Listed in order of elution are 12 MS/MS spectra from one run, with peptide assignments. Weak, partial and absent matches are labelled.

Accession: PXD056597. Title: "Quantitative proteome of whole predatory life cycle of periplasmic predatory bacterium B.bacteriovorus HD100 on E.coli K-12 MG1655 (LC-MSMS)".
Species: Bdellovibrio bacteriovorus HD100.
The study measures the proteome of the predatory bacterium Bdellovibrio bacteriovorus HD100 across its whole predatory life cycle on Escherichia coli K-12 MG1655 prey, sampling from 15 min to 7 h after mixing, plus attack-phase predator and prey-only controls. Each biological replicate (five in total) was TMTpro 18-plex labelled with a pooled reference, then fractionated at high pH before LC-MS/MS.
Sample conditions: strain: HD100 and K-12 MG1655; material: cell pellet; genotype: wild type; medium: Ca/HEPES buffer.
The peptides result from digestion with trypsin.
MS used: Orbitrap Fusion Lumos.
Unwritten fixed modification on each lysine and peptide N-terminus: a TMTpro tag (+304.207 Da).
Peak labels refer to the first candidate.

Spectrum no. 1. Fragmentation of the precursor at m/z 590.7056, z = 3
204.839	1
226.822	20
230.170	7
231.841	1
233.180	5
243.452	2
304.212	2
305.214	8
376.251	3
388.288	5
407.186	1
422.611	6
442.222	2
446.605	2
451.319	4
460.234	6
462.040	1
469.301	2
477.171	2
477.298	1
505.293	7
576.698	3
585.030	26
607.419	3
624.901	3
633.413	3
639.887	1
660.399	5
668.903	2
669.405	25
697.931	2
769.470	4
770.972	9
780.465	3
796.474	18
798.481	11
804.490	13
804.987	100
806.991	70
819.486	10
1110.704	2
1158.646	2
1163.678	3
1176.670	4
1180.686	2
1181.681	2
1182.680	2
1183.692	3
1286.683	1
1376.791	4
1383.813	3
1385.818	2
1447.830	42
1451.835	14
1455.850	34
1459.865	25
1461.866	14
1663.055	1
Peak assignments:
- 304.212: y2^2
- 305.214: whole tag
- 376.251: b1
- 422.611: y5^3
- 451.319: y1
- 469.301: b3^2
- 477.298: a2
- 505.293: b2
- 585.030: p-NH3^3
- 607.419: y2
- 624.901: y5-NH3^2
- 633.413: y5^2
- 660.399: b6^2
- 697.931: y6^2
Putative peptide: AEKPERK
Chance of being right: 0.90
Competing matches: nothing close

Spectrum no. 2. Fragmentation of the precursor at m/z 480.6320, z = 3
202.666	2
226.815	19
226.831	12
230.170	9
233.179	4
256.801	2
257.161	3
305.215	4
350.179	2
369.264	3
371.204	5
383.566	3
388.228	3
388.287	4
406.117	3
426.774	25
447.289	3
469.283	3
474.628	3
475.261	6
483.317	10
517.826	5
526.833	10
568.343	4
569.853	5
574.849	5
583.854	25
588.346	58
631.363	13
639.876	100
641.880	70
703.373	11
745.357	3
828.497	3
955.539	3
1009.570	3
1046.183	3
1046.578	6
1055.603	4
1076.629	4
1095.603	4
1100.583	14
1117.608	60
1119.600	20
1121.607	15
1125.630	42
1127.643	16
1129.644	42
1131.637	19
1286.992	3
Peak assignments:
- 257.161: y2-NH3
- 305.215: whole tag
- 369.264: b1^2
- 371.204: y3-NH3
- 388.228: y3
- 426.774: b2^2
- 474.628: p-H2O^3
- 475.261: y4
- 483.317: b3^2
- 517.826: b4-H2O^2
- 526.833: b4^2
- 574.849: b5-H2O^2
- 583.854: b5^2
- 588.346: y5
- 703.373: y6
Putative peptide: KDISNVR
Chance of being right: 0.98
Competing matches: nothing close

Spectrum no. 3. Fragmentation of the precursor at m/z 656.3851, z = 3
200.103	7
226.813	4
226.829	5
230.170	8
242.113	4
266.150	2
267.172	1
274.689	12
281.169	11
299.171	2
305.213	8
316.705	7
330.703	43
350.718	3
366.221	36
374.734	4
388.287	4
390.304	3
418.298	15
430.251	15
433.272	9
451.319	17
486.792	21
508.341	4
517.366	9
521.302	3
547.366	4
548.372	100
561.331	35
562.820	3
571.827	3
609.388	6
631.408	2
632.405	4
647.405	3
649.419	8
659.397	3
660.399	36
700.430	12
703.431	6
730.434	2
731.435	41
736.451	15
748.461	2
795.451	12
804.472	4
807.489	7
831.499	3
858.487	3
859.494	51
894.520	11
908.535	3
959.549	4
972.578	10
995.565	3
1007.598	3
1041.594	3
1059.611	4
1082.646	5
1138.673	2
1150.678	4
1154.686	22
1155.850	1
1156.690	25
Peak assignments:
- 200.103: int(AQ)
- 274.689: y2^2
- 299.171: int(QVA)
- 305.213: whole tag
- 433.272: b1
- 451.319: y1
- 548.372: y2
- 561.331: b2
- 631.408: y3-H2O
- 632.405: a3
- 649.419: y3
- 660.399: b3
- 731.435: b4
- 736.451: y4
- 807.489: y5
- 831.499: a5
- 859.494: b5
- 908.535: y6
- 972.578: b6
- 995.565: y7
- 1041.594: b7-H2O
- 1059.611: b7
Putative peptide: QQVAQLSTASTPK
Chance of being right: 0.99
Competing matches: nothing close
Probable second peptide in the scan: LVGETGK/2 at m/z 656.41, with y2 508.341, b2 517.366, y3 609.388, b4 703.431, y5 795.451, b5 804.472, y6 894.520

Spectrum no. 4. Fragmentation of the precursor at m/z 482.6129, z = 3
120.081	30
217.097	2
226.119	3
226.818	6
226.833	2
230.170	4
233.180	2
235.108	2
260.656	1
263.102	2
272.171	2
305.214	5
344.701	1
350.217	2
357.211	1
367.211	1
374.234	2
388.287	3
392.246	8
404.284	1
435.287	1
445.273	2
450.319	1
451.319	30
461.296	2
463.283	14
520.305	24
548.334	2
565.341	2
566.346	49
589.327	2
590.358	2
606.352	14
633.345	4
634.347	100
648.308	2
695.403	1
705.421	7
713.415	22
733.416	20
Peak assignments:
- 120.081: imm. F
- 235.108: int(FD-CO)
- 263.102: int(FD)
- 305.214: whole tag
- 357.211: y3^2
- 392.246: b1
- 435.287: a2
- 445.273: b2-H2O
- 451.319: y1
- 463.283: b2
- 520.305: b3
- 548.334: y2-H2O
- 566.346: y2
- 606.352: a4
- 634.347: b4
- 695.403: y3-H2O
- 705.421: a5
- 713.415: y3
- 733.416: b5
Putative peptide: SAGNVFDK
Chance of being right: 0.99
Competing matches: nothing close

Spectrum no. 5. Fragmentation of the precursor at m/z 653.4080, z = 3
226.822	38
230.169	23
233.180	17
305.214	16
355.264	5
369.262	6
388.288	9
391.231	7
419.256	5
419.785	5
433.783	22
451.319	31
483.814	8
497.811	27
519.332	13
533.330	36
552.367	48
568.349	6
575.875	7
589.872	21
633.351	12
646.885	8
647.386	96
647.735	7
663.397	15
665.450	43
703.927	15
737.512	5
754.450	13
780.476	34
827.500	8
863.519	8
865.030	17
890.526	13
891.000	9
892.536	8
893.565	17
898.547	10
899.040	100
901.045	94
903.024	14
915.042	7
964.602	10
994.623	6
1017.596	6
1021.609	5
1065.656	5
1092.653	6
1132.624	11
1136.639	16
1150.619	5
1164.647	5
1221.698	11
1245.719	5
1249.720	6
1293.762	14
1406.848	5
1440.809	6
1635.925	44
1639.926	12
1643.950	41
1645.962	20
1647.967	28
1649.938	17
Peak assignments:
- 305.214: whole tag
- 369.262: b1^2
- 433.783: b2^2
- 451.319: y1
- 497.811: b3^2
- 533.330: b4^2
- 552.367: y2
- 589.872: b5^2
- 647.386: b6^2
- 647.735: p-NH3^3
- 665.450: y3
- 703.927: b7^2
- 737.512: b1
- 754.450: b8^2
- 780.476: y4
- 893.565: y5
- 964.602: y6
- 994.623: b3
- 1065.656: b4
- 1092.653: y7
- 1221.698: y8
- 1293.762: b6
- 1406.848: b7
Putative peptide: KEQALDITK
Chance of being right: 0.50
Competing matches: KEQALDLTK, 0.50
I/L variants: identical fragment masses.

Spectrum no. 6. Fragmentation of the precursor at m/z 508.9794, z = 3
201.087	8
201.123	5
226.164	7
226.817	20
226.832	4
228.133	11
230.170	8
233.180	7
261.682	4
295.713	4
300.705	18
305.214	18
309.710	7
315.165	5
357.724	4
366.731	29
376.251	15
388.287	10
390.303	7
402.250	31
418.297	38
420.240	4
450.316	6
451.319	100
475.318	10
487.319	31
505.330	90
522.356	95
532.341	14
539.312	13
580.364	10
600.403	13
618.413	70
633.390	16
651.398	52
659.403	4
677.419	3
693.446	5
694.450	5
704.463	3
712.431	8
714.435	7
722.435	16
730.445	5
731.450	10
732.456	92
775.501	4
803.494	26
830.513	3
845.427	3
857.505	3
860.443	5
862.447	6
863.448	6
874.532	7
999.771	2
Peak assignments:
- 201.087: int(AE)
- 201.123: int(SI)
- 226.164: y1^2
- 228.133: int(IN)
- 261.682: y2^2
- 305.214: whole tag
- 315.165: int(SIN)
- 390.303: a1
- 418.297: b1
- 451.319: y1
- 487.319: b2-H2O
- 505.330: b2
- 522.356: y2
- 600.403: b3-H2O
- 618.413: b3
- 633.390: y3-H2O
- 651.398: y3
- 704.463: a4
- 722.435: y4
- 732.456: b4
- 775.501: a5
- 803.494: b5
- 857.505: b6-NH3
- 874.532: b6
Putative peptide: ISINAAEAK
Chance of being right: 0.99
Competing matches: nothing close

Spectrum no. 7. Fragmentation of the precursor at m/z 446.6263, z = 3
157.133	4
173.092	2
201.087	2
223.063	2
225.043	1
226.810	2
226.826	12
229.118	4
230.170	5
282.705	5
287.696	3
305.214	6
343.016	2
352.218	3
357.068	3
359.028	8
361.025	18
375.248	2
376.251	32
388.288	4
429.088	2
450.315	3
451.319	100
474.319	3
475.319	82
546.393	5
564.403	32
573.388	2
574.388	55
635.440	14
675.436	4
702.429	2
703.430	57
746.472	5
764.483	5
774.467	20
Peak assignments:
- 173.092: int(EA-CO)
- 201.087: int(EA)
- 229.118: int(VE)
- 282.705: y2^2
- 305.214: whole tag
- 376.251: b1
- 451.319: y1
- 475.319: b2
- 546.393: a3
- 564.403: y2
- 574.388: b3
- 635.440: y3
- 675.436: a4
- 703.430: b4
- 746.472: y4-H2O
- 764.483: y4
- 774.467: b5
Putative peptide: AVVEALK
Chance of being right: 0.99
Competing matches: nothing close

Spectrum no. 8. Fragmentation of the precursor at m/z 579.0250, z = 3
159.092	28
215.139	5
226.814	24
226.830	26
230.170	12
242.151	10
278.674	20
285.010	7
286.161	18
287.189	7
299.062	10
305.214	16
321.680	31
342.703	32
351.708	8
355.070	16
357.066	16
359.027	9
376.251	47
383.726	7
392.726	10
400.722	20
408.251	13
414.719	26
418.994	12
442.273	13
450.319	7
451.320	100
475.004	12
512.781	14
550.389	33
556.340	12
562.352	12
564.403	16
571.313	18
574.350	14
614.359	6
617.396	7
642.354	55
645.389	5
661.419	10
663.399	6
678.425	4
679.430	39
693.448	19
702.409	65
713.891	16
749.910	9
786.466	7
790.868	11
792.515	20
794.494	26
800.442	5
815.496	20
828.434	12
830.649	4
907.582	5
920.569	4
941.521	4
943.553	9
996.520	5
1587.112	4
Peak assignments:
- 305.214: whole tag
- 376.251: b1
- 451.320: y1
- 550.389: y2
- 556.340: b3-H2O
- 574.350: b3
- 661.419: y3-H2O
- 679.430: y3
- 702.409: b4
- 792.515: y4
- 815.496: b5
- 920.569: y5
- 943.553: b6
Putative peptide: APTQLQIEVK
Chance of being right: 0.99
Competing matches: nothing close

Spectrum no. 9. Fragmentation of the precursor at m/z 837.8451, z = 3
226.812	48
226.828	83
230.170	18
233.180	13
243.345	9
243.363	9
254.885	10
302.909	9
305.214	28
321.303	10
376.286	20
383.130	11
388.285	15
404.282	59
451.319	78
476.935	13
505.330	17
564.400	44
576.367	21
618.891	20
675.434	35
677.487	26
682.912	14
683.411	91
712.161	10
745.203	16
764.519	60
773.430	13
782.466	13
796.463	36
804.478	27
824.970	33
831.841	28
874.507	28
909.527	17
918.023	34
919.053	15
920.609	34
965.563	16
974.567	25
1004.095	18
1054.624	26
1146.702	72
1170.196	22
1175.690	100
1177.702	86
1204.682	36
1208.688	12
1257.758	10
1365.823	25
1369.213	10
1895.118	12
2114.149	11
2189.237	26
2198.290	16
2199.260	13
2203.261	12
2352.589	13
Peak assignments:
- 305.214: whole tag
- 376.286: a1
- 404.282: b1
- 451.319: y1
- 505.330: b2
- 564.400: y2
- 576.367: b3
- 618.891: b6^2
- 675.434: b4
- 677.487: y3
- 683.411: b7^2
- 764.519: y4
- 796.463: b9^2
- 804.478: b5
- 824.970: b10^2
- 831.841: p-H2O^3
- 874.507: b11^2
- 918.023: b12^2
- 919.053: y11^2
- 920.609: y6
- 965.563: b13-H2O^2
- 974.567: b13^2
- 1004.095: y13^2
- 1054.624: y14^2
- 1146.702: y8
- 1365.823: b7
Putative peptide: VTAVEKEPEGVSLLK
Chance of being right: 0.99
Competing matches: nothing close

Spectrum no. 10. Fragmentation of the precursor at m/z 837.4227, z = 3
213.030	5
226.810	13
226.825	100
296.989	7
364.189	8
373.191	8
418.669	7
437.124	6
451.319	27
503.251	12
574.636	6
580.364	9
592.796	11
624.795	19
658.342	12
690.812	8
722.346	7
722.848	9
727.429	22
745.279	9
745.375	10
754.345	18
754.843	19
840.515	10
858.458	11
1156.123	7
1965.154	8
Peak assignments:
- 364.189: b4-H2O^2
- 373.191: b4^2
- 451.319: y1
- 503.251: b6^2
- 580.364: y2
- 624.795: b8^2
- 658.342: b3
- 727.429: y3
- 745.375: b4
- 754.345: b10^2
- 754.843: b10^2 isotope
- 840.515: y4
- 858.458: b5
Putative peptide: TDHSIM(+15.99)QDMQYIFEK
Chance of being right: 0.99
Competing matches: nothing close

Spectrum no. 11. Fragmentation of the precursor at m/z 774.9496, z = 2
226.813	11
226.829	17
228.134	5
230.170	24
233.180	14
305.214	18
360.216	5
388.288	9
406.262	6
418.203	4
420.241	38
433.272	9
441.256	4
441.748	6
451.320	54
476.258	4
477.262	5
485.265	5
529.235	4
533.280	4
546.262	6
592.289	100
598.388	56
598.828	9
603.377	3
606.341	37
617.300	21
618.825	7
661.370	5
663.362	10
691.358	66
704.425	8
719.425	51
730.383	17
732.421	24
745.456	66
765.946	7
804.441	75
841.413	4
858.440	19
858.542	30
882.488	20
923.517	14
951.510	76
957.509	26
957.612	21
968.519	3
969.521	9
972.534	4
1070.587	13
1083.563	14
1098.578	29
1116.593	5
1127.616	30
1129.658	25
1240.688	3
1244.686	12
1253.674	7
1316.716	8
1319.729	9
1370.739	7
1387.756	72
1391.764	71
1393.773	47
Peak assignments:
- 305.214: whole tag
- 420.241: b1
- 451.320: y1
- 477.262: b2
- 592.289: b3
- 598.388: y2
- 663.362: a4
- 691.358: b4
- 745.456: y3
- 765.946: p-H2O^2
- 804.441: b5
- 858.542: y4
- 923.517: a6
- 951.510: b6
- 957.612: y5
- 1070.587: a7
- 1098.578: b7
- 1129.658: y7
Putative peptide: DGDVLFFK
Chance of being right: 0.99
Competing matches: nothing close
Probable second peptide in the scan: TAELYSNLGIVQLAQNER/3 at m/z 775.09, with y3 418.203, y4 546.262, b3 606.341, y5 617.300, b4 719.425, y6 730.383, y7 858.440, b5 882.488, y8 957.509, b6 969.521, b7 1083.563, y10 1127.616, b9 1253.674

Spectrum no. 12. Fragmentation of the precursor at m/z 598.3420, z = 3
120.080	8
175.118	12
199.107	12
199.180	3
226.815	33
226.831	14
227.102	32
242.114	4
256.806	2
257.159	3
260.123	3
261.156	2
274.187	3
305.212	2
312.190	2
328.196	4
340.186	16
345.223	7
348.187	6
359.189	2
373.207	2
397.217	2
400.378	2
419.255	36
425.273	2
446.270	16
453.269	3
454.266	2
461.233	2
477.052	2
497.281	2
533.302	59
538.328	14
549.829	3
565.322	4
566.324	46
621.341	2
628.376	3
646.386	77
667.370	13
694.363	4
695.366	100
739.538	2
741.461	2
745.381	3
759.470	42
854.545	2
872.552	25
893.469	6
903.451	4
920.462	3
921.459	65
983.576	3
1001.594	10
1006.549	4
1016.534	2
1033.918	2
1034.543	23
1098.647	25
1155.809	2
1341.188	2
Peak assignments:
- 120.080: imm. F
- 175.118: y1
- 199.107: int(EP-CO)
- 227.102: int(EP)
- 242.114: int(STA-H2O)
- 257.159: y2-NH3
- 260.123: int(STA)
- 274.187: y2
- 305.212: whole tag
- 328.196: y3-NH3
- 340.186: int(PEL)
- 345.223: y3
- 359.189: int(STAV)
- 373.207: int(LSTA)
- 419.255: b1
- 446.270: y4
- 453.269: int(PELI)
- 533.302: y5
- 538.328: a2
- 549.829: y10^2
- 566.324: b2
- 628.376: y6-H2O
- 646.386: y6
- 667.370: a3
- 695.366: b3
- 741.461: y7-H2O
- 759.470: y7
- 854.545: y8-H2O
- 872.552: y8
- 893.469: a5
- 903.451: b5-H2O
- 921.459: b5
- 983.576: y9-H2O
- 1001.594: y9
- 1006.549: a6
- 1016.534: b6-H2O
- 1034.543: b6
- 1098.647: y10
Putative peptide: NFEPELILSTAVR
Chance of being right: 0.99
Competing matches: nothing close